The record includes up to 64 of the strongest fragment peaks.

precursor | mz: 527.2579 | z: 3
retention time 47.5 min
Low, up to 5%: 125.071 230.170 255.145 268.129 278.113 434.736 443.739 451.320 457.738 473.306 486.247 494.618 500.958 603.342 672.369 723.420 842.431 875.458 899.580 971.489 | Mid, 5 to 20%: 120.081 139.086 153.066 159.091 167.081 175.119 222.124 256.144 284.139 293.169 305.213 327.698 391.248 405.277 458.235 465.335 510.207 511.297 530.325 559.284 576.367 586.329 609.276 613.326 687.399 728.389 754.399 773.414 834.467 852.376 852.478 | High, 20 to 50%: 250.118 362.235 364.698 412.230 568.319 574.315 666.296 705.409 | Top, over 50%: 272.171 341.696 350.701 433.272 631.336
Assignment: [TMTpro]-GPDGPWGVGT[Phospho]PR [99%]
Calculated mass: 1578.7516 Da; Error: +0.1 ppm; Intensity explained: 44%; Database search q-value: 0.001; Protein: Rho guanine nucleotide exchange factor 40 (ARHGEF40, Q8TER5); Location: 1065-1076; Protein's organism: Homo sapiens
Marked peaks:
ion	m/z
y(1) +R	175.119
y(2) +P	272.171
y(4) +GT[Phospho]	510.207
y(5) +V	609.276
y(6) +G	666.296
y(7) +W	852.376
b(1) +[TMTpro]-G	362.235
b(3) +PD	574.315
b(4) +G	631.336
b(5) +P	728.389
b(7) +WG	971.489
y(2)-NH3	255.145
y(4)-H3PO4	412.230
y(5)-H3PO4	511.297
y(6)-H3PO4	568.319
y(7)-H3PO4	754.399
b(4)-H2O	613.326
a(4)	603.342
PW-CO internal	256.144
PW internal	284.139
immonium W	159.091
intact tag	305.213

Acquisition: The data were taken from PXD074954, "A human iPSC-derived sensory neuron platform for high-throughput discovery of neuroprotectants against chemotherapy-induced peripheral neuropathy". Material from Homo sapiens was analysed. Sample details: run type: fraction series; extract: Fe-NTA phosphopeptide enrichment; fraction: 4. Proteins were subjected to digestion with trypsin. Run on Orbitrap Ascend, fragmented with HCD.